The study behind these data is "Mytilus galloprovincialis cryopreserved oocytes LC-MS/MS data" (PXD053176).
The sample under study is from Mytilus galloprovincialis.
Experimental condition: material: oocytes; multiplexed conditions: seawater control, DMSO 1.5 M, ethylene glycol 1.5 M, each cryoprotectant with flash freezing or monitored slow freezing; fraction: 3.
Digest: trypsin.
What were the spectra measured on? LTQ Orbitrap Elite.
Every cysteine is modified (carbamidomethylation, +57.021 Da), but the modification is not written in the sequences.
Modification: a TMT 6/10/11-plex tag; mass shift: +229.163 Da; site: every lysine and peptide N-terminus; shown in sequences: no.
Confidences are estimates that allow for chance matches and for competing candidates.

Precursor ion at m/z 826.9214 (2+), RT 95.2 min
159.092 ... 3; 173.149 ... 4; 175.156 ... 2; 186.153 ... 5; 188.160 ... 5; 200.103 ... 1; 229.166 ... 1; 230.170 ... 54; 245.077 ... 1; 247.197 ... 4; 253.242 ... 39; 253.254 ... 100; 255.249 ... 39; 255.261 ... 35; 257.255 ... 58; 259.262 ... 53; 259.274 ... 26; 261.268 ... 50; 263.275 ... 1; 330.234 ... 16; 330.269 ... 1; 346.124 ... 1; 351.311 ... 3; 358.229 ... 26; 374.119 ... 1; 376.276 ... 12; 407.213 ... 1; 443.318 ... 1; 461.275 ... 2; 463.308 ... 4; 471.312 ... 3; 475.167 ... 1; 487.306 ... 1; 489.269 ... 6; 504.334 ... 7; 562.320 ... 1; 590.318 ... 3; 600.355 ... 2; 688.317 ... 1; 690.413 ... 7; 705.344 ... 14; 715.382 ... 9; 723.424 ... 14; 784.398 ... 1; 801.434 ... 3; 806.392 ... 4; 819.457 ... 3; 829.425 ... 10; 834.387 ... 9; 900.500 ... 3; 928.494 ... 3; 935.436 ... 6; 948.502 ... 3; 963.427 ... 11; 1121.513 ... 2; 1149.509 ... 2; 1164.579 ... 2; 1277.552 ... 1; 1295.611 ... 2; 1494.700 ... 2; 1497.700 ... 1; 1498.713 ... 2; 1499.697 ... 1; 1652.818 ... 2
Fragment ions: 376.276 [y1] | 504.334 [y2] | 690.413 [y3] | 819.457 [y4] | 948.502 [y5] | 1164.579 [y7] | 1295.611 [y8] | 358.229 [b1] | 489.269 [b2] | 590.318 [b3] | 705.344 [b4] | 834.387 [b5] | 963.427 [b6] | 1149.509 [b7] | 487.306 [y2-NH3] | 688.317 [b4-NH3] | 330.234 [a1] | 461.275 [a2] | 562.320 [a3] | 806.392 [a5] | 935.436 [a6] | 1121.513 [a7] | 159.092 [immonium W] | 230.170 [tag ion]
Peptide call: QMTDEEWQK
Certainty: confident, 99%
Modifications: only the fixed ones
Mass error: +0.1 ppm
Intensity explained: 28%
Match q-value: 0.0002
Protein: DNA replication licensing factor MCM6 (MGAL_10B011533, A0A8B6CMK8)
Residues: 322-330
Organism: Mytilus galloprovincialis
Precursor neutral mass: 1651.828 Da
Apparently also in the isolation window: QIEDNVPYSK/2 at m/z 825.96, with 463.308 [y2] | 471.312 [b2] | 600.355 [b3] | 715.382 [b4] | 723.424 [y4] | 829.425 [b5] | 928.494 [b6]